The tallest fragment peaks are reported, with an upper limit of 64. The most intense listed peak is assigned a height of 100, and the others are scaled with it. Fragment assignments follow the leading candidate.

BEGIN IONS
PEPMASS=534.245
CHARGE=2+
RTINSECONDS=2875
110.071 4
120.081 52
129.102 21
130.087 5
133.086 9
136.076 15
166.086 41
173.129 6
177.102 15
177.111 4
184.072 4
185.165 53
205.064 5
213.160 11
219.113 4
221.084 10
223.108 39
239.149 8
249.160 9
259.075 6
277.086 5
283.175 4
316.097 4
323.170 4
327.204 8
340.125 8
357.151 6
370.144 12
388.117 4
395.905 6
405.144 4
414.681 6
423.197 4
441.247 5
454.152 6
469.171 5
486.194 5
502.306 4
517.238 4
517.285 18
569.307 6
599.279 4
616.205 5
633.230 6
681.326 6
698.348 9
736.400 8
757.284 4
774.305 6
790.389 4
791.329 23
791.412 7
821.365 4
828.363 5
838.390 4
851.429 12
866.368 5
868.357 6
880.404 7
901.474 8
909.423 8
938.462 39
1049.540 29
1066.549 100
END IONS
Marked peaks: {"y1+": 166.086, "y2+": 223.108, "y3+": 370.144, "b2+": 213.160, "b3+": 327.204, "b4+": 441.247, "b5+": 569.307, "b6+": 698.348, "y7-CH4SO+": 791.329, "b6-NH3+": 681.326, "b7-NH3+": 828.363, "a2+": 185.165, "int(NNQ)": 357.151, "int(QEM[+15.9949])": 405.144, "int(NNQE)": 486.194, "imm(F)": 120.081}
Likeliest peptide: VINNQEM[+15.9949]GF (0.99)
Molecular formula: C45H70N12O16S | Calculated monoisotopic mass: 1066.4753 Da | Explained intensity: 37% | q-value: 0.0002 | Protein's organism: Homo sapiens | Residues the ladder does not order: V1-I2

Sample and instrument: Sample organism: Homo sapiens. Protease: none. The instrument was Orbitrap Ascend.